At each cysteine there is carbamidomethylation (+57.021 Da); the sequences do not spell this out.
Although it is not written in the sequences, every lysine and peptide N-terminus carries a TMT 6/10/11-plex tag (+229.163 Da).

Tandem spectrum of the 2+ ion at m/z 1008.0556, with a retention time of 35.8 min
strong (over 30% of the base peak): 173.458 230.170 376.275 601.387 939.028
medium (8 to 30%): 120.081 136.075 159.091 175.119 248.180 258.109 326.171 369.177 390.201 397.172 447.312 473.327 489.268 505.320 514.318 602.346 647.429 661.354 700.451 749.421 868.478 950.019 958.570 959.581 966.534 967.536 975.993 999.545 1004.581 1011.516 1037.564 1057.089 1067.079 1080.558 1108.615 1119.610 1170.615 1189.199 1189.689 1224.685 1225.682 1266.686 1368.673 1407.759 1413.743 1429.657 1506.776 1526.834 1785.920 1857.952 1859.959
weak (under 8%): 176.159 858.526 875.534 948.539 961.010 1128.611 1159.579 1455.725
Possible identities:
* CVLFFDELDSIAK, 0.90
Elemental formula: C87[13C]8H149N17[15N]2O26S
Explained intensity: 31%
Backbone bonds with an ion: 10 of 12
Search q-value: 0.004
Observed mass: 2014.097 Da
Annotated peaks: 376.275 y1+ | 447.312 y2+ | 647.429 y4+ | 875.534 y6+ | 1004.581 y7+ | 1119.610 y8+ | 1266.686 y9+ | 1413.743 y10+ | 1526.834 y11+ | 390.201 b1+ | 489.268 b2+ | 749.421 b4+ | 1011.516 b6+ | 1368.673 b9+ | 999.545 prec-NH3++ | 120.081 F immonium | 230.170 whole tag

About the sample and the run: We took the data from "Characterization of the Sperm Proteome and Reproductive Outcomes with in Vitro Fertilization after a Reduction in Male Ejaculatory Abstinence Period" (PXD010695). Source organism: Homo sapiens. Experimental condition: material: sperm from semen; clinical group: normal. Digested with trypsin. The measurements used Orbitrap Fusion as the mass spectrometer and HCD for fragmentation.